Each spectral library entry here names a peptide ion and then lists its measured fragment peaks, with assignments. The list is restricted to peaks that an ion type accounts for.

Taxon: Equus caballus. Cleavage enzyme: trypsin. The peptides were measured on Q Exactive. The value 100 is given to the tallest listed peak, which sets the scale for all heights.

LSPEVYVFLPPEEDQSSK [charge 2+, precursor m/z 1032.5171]
#1 mz=120.081 int=6 <F immonium>
#2 mz=129.102 int=4 <y1-H2O>
#3 mz=136.076 int=6 <Y immonium>
#4 mz=173.129 int=3 <a2>
#5 mz=185.092 int=4 <int SP>
#6 mz=199.108 int=10 <int PE-CO>
#7 mz=201.124 int=3 <b2>
#8 mz=227.103 int=48 <int PE>
#9 mz=247.144 int=4 <int VF>
#10 mz=263.139 int=8 <int VY>
#11 mz=298.176 int=8 <b3>
#12 mz=314.135 int=12 <int SPE>
#13 mz=324.156 int=3 <int PPE>
#14 mz=326.171 int=39 <int PEV>
#15 mz=410.208 int=6 <int YVF>
#16 mz=413.203 int=6 <int SPEV>
#17 mz=449.236 int=7 <y4>
#18 mz=453.198 int=5 <int PPEE>
#19 mz=471.175 int=5 <int PEED>
#20 mz=489.235 int=10 <int PEVY>
#21 mz=564.262 int=5 <y5>
#22 mz=568.225 int=16 <int PPEED>
#23 mz=588.301 int=6 <int PEVYV>
#24 mz=693.302 int=5 <y6>
#25 mz=696.285 int=6 <int PPEEDQ>
#26 mz=919.403 int=11 <y8>
#27 mz=998.443 int=9 <y9-H2O>
#28 mz=1016.453 int=100 <y9>
#29 mz=1129.539 int=7 <y10>
#30 mz=1276.609 int=5 <y11>
#31 mz=1538.728 int=4 <y13>
Confidence: 0.99